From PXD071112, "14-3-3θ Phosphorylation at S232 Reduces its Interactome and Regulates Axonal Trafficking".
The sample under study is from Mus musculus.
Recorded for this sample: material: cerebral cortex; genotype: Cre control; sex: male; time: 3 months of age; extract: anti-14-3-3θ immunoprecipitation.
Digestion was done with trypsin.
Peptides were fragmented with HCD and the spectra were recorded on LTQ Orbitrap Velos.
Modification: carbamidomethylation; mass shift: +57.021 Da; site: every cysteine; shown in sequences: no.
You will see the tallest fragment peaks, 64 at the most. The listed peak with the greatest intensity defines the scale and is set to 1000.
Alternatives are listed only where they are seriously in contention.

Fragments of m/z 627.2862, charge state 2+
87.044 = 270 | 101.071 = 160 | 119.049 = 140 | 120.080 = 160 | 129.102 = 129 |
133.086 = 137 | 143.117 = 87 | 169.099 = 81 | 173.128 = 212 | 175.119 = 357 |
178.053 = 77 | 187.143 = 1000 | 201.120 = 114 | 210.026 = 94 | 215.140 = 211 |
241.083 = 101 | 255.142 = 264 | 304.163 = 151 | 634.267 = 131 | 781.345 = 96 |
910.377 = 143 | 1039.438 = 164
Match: TLEEFSNEER
Probability: 99%
PTMs: none; Formula: C52H80N14O22; Mass error: +0.5 ppm; Bond coverage: 6 of 9; Order not shown by the fragments: T1-L2, S6-E8
Peak identities:
175.12  y1 +R
304.16  y2 +E
634.27  y5 +SNE
781.35  y6 +F
910.38  y7 +E
1039.44  y8 +E
215.14  b2 +TL
187.14  a2
120.08  Imm-F